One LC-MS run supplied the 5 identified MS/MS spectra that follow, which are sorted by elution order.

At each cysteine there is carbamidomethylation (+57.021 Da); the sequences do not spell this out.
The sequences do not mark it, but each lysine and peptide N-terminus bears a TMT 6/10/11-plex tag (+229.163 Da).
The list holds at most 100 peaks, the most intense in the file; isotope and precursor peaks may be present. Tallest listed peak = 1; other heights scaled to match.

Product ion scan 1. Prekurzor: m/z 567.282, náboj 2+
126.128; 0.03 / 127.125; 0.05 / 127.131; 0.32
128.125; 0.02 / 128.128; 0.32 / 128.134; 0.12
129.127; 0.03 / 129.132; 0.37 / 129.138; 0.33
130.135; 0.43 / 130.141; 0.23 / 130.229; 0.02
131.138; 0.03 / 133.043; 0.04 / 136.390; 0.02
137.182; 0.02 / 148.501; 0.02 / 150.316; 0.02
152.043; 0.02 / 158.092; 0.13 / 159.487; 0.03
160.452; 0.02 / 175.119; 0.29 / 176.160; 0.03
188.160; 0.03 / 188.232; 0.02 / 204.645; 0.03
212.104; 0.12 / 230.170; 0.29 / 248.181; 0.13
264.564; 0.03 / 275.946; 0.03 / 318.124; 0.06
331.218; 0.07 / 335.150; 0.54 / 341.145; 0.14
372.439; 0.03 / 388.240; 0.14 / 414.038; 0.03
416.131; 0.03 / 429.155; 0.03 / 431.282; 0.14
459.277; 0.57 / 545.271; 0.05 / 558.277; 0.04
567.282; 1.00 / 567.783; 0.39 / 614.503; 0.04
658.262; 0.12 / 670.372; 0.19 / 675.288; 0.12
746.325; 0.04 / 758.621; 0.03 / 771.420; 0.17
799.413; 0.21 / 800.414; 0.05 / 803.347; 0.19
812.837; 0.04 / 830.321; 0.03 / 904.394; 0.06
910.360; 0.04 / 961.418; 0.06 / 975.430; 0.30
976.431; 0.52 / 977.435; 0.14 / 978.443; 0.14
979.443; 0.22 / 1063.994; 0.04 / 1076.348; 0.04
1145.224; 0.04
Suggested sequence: TGAPNECR
How sure: 99%
Chemical formula: C42[13C]4H77N14[15N]O16S; Calculated monoisotopic mass: 1132.5498 Da; Bonds covered: 6 of 7; Neutral mass: 1132.549 Da
Assigned peaks: 126.128 [tag reporter]; 127.125 [tag reporter]; 127.131 [tag reporter]; 128.125 [tag reporter]; 128.128 [tag reporter]; 128.134 [tag reporter]; 129.127 [tag reporter]; 129.132 [tag reporter]; 129.138 [tag reporter]; 130.135 [tag reporter]; 130.141 [tag reporter]; 131.138 [tag reporter]; 133.043 [imm. C(cam)]; 158.092 [y1-NH3]; 175.119 [y1]; 212.104 [internal PN]; 230.170 [intact tag]; 318.124 [y2-NH3]; 331.218 [b1]; 335.150 [y2]; 341.145 [internal PNE]; 388.240 [b2]; 431.282 [a3]; 459.277 [b3]; 558.277 [parent-H2O++]; 567.282 [parent++]; 567.783 [parent++ isotope]; 658.262 [y5-NH3]; 670.372 [b5]; 675.288 [y5]; 746.325 [y6]; 771.420 [a6]; 799.413 [b6]; 800.414 [b6 isotope]; 803.347 [y7]

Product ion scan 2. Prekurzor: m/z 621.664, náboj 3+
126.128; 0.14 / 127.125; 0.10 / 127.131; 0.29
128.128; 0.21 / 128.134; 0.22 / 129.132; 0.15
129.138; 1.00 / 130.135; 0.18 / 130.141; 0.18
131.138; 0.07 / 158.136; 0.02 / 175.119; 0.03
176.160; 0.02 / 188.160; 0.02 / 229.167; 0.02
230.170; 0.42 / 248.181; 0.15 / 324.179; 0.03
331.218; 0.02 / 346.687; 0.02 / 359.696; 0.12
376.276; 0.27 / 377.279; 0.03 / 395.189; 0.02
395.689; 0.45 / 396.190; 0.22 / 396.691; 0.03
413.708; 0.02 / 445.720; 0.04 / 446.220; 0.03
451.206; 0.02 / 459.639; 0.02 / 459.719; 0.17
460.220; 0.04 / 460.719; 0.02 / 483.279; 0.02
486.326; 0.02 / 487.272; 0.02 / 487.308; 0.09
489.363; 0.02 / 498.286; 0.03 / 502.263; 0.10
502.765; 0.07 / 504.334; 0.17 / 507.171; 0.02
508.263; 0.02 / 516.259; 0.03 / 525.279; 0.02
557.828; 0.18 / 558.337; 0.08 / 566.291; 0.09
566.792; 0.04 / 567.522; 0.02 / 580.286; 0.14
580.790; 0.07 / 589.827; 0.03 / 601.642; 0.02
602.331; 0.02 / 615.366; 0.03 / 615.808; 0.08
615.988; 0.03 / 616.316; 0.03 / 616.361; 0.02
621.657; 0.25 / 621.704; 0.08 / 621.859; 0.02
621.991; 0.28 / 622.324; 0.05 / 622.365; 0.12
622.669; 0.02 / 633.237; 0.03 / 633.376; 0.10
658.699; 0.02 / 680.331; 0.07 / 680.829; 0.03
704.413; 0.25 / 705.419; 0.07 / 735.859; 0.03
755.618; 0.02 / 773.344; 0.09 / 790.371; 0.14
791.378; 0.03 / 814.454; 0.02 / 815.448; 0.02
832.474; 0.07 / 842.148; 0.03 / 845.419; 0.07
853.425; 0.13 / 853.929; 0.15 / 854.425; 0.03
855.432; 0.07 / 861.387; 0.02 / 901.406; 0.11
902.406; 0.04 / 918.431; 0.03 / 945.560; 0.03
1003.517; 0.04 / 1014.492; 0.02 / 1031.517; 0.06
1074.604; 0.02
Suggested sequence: ERCDQLQAEQK
How sure: 98%
Chemical formula: C71[13C]8H133N21[15N]2O26S; Calculated monoisotopic mass: 1861.9722 Da; Bonds covered: 8 of 10; Neutral mass: 1861.970 Da
Assigned peaks: 126.128 [tag reporter]; 127.125 [tag reporter]; 127.131 [tag reporter]; 128.128 [tag reporter]; 128.134 [tag reporter]; 129.132 [tag reporter]; 129.138 [tag reporter]; 130.135 [tag reporter]; 130.141 [tag reporter]; 131.138 [tag reporter]; 230.170 [intact tag]; 331.218 [a1]; 376.276 [y1]; 377.279 [y1 isotope]; 395.689 [b4++]; 396.190 [b4++ isotope]; 396.691 [b4++ 2nd isotope]; 451.206 [b5-NH3++]; 459.719 [b5++]; 460.220 [b5++ isotope]; 460.719 [b5++ 2nd isotope]; 486.326 [y2-H2O]; 487.308 [y2-NH3]; 498.286 [b2-NH3]; 502.263 [y10+++]; 504.334 [y2]; 516.259 [b6++]; 580.286 [b7++]; 580.790 [b7++ isotope]; 615.366 [y3-H2O]; 615.808 [b8++]; 615.988 [parent-NH3+++]; 633.376 [y3]; 680.331 [b9++]; 680.829 [b9++ isotope]; 704.413 [y4]; 705.419 [y4 isotope]; 773.344 [b4-NH3]; 790.371 [b4]; 791.378 [b4 isotope]; 814.454 [y5-H2O]; 815.448 [y5-NH3]; 832.474 [y5]; 901.406 [b5-NH3]; 902.406 [b5-NH3 isotope]; 918.431 [b5]; 945.560 [y6]; 1003.517 [a6]; 1014.492 [b6-NH3]; 1031.517 [b6]

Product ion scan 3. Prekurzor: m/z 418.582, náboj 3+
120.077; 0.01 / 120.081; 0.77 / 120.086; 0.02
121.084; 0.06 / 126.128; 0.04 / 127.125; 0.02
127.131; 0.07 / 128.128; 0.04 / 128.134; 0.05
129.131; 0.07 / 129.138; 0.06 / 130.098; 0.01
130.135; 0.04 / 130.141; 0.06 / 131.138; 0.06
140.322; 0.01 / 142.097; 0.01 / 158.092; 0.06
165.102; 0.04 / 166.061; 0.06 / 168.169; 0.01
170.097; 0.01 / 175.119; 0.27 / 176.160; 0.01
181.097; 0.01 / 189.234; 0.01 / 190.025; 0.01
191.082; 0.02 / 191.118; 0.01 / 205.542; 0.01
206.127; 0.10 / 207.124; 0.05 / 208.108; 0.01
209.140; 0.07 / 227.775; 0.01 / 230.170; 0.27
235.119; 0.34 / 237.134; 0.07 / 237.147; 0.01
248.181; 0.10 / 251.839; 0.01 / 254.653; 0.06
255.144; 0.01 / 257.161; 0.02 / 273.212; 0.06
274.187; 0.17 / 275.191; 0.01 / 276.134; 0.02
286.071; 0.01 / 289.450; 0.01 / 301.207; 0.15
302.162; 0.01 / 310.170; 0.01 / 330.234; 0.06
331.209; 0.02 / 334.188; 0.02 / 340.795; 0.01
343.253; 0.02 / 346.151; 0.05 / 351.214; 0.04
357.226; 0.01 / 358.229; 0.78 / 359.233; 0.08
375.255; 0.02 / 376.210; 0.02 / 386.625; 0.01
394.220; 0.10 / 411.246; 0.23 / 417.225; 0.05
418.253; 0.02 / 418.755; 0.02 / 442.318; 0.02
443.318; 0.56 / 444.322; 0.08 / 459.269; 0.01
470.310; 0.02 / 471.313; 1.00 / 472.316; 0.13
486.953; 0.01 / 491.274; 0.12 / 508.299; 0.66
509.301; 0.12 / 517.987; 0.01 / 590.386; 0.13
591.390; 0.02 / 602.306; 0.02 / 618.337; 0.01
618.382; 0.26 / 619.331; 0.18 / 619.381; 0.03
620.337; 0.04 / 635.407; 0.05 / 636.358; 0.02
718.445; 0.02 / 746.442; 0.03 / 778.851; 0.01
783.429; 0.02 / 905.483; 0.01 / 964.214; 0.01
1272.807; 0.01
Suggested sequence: AGIFQPHVR
How sure: 99%
Chemical formula: C55[13C]4H93N16[15N]O13; Calculated monoisotopic mass: 1252.7243 Da; Bonds covered: 8 of 8; Neutral mass: 1252.724 Da
Assigned peaks: 120.081 [imm. F]; 121.084 [imm. F isotope]; 126.128 [tag reporter]; 127.125 [tag reporter]; 127.131 [tag reporter]; 128.128 [tag reporter]; 128.134 [tag reporter]; 129.131 [tag reporter]; 129.138 [tag reporter]; 130.135 [tag reporter]; 130.141 [tag reporter]; 131.138 [tag reporter]; 158.092 [y1-NH3]; 175.119 [y1]; 206.127 [y3++]; 207.124 [internal PH-CO]; 209.140 [internal HV-CO]; 230.170 [intact tag]; 235.119 [internal PH]; 237.134 [internal HV]; 254.653 [y4++]; 257.161 [y2-NH3]; 273.212 [a1]; 274.187 [y2]; 275.191 [y2 isotope]; 276.134 [internal FQ]; 301.207 [b1]; 310.170 [y5-NH3++]; 330.234 [a2]; 334.188 [internal PHV]; 358.229 [b2]; 359.233 [b2 isotope]; 394.220 [y3-NH3]; 411.246 [y3]; 443.318 [a3]; 444.322 [a3 isotope]; 471.313 [b3]; 472.316 [b3 isotope]; 491.274 [y4-NH3]; 508.299 [y4]; 509.301 [y4 isotope]; 590.386 [a4]; 591.390 [a4 isotope]; 618.382 [b4]; 619.331 [y5-NH3]; 619.381 [b4 isotope]; 620.337 [y5-NH3 isotope]; 636.358 [y5]; 718.445 [a5]; 746.442 [b5]; 783.429 [y6]

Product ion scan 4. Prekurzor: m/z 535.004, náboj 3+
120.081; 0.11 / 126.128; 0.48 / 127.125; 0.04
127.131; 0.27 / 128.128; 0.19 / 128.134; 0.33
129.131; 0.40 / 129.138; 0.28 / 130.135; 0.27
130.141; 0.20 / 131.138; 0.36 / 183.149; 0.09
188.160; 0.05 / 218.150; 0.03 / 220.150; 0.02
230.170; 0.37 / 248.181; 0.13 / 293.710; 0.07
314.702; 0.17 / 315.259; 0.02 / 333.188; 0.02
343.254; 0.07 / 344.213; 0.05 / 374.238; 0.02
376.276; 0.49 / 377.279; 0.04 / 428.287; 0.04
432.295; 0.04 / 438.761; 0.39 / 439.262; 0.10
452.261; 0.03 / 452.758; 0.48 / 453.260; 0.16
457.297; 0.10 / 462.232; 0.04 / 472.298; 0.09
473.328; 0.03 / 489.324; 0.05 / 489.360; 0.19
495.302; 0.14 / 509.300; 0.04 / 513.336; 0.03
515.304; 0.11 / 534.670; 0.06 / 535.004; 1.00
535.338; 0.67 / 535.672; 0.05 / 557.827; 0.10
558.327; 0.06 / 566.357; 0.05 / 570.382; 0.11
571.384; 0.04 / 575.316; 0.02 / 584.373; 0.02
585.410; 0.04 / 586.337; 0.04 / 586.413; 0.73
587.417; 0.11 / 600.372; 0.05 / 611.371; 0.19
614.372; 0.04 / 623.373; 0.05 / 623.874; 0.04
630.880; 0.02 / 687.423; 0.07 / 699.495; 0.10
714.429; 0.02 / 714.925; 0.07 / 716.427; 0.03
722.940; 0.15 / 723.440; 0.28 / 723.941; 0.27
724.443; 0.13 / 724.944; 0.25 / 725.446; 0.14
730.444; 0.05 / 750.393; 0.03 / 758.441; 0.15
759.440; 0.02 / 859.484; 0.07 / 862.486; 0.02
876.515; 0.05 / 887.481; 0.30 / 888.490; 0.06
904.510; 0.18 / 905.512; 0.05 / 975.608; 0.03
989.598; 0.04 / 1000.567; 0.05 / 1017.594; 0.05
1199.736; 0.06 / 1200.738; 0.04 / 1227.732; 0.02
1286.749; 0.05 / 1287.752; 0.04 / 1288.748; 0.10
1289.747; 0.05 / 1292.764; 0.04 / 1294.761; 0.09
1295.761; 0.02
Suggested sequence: LERFEIPIK
How sure: 99%
Chemical formula: C70[13C]8H129N15[15N]2O18; Calculated monoisotopic mass: 1601.9911 Da; Bonds covered: 7 of 8; Neutral mass: 1601.990 Da
Assigned peaks: 120.081 [imm. F]; 126.128 [tag reporter]; 127.125 [tag reporter]; 127.131 [tag reporter]; 128.128 [tag reporter]; 128.134 [tag reporter]; 129.131 [tag reporter]; 129.138 [tag reporter]; 130.135 [tag reporter]; 130.141 [tag reporter]; 131.138 [tag reporter]; 230.170 [intact tag]; 293.710 [y3++]; 314.702 [b3++]; 315.259 [a1]; 343.254 [b1]; 376.276 [y1]; 377.279 [y1 isotope]; 452.758 [b5++]; 453.260 [b5++ isotope]; 472.298 [b2]; 489.360 [y2]; 509.300 [b6++]; 535.004 [parent+++]; 535.338 [parent+++ isotope]; 535.672 [parent+++ 2nd isotope]; 557.827 [b7++]; 558.327 [b7++ isotope]; 566.357 [y7++]; 586.413 [y3]; 587.417 [y3 isotope]; 611.371 [b3-NH3]; 614.372 [b8++]; 630.880 [y8++]; 699.495 [y4]; 758.441 [b4-NH3]; 759.440 [b4-NH3 isotope]; 876.515 [a5]; 887.481 [b5-NH3]; 888.490 [b5-NH3 isotope]; 904.510 [b5]; 905.512 [b5 isotope]; 975.608 [y6]; 989.598 [a6]; 1000.567 [b6-NH3]; 1017.594 [b6]; 1199.736 [a8]; 1200.738 [a8 isotope]; 1227.732 [b8]
Probable co-eluting peptide: NLLLSGAQLEASR (3+), giving 333.188 [y3]; 457.297 [b2]; 462.232 [y4]; 570.382 [b3]; 575.316 [y5]

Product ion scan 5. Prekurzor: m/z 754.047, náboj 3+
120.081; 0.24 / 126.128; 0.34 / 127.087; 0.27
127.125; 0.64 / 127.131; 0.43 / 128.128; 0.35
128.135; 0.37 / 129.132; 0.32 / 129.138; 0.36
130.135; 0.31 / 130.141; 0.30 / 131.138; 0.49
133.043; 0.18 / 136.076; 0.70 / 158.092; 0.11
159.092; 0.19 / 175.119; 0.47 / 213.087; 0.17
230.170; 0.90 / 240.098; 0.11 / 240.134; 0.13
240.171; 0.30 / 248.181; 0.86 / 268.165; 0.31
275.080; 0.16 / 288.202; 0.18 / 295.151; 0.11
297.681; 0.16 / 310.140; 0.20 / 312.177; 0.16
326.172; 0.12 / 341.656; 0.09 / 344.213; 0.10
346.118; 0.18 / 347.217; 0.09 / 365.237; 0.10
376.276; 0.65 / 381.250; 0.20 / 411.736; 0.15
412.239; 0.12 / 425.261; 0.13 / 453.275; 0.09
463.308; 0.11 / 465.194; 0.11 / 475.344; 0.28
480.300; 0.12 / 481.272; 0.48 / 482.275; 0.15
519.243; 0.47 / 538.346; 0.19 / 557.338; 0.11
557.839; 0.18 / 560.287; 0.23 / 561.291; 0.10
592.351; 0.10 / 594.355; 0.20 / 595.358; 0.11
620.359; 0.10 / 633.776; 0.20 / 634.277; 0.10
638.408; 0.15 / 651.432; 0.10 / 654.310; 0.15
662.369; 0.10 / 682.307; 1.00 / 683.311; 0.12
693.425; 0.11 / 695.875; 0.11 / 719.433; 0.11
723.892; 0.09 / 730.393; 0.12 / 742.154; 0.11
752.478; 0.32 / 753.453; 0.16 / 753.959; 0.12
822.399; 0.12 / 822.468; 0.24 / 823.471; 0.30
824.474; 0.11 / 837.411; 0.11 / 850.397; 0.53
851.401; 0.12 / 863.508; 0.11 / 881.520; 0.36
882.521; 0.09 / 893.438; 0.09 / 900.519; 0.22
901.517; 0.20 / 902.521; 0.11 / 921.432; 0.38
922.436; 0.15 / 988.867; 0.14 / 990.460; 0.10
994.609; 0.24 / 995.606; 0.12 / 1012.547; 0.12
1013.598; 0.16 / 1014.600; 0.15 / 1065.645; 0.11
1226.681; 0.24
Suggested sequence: CEYPAACNALETLLIHR
How sure: 90%
Chemical formula: C95[13C]4H159N26[15N]O29S2; Calculated monoisotopic mass: 2259.1343 Da; Bonds covered: 12 of 16; Neutral mass: 2259.119 Da
Assigned peaks: 126.128 [tag reporter]; 127.125 [tag reporter]; 127.131 [tag reporter]; 128.128 [tag reporter]; 128.135 [tag reporter]; 129.132 [tag reporter]; 129.138 [tag reporter]; 130.135 [tag reporter]; 130.141 [tag reporter]; 131.138 [tag reporter]; 133.043 [imm. C(cam)]; 136.076 [imm. Y]; 158.092 [y1-NH3]; 175.119 [y1]; 230.170 [intact tag]; 240.134 [internal PAA]; 295.151 [y2-NH3]; 312.177 [y2]; 346.118 [internal ACN]; 425.261 [y3]; 519.243 [b2]; 538.346 [y4]; 651.432 [y5]; 654.310 [a3]; 682.307 [b3]; 683.311 [b3 isotope]; 822.399 [a5]; 850.397 [b5]; 851.401 [b5 isotope]; 863.508 [y7-H2O]; 881.520 [y7]; 882.521 [y7 isotope]; 893.438 [a6]; 921.432 [b6]; 922.436 [b6 isotope]; 994.609 [y8]; 995.606 [y8 isotope]; 1065.645 [y9]

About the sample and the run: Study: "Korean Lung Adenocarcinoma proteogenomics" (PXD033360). Species of origin: Homo sapiens. Sample conditions: material: lung tissue; clinical group: never-smoker lung adenocarcinoma without EGFR or ALK alteration; extract: tryptic peptides, high-pH reversed-phase fraction, global proteome; fraction: 16. Digest: trypsin. Instrument and fragmentation method: Q Exactive, HCD.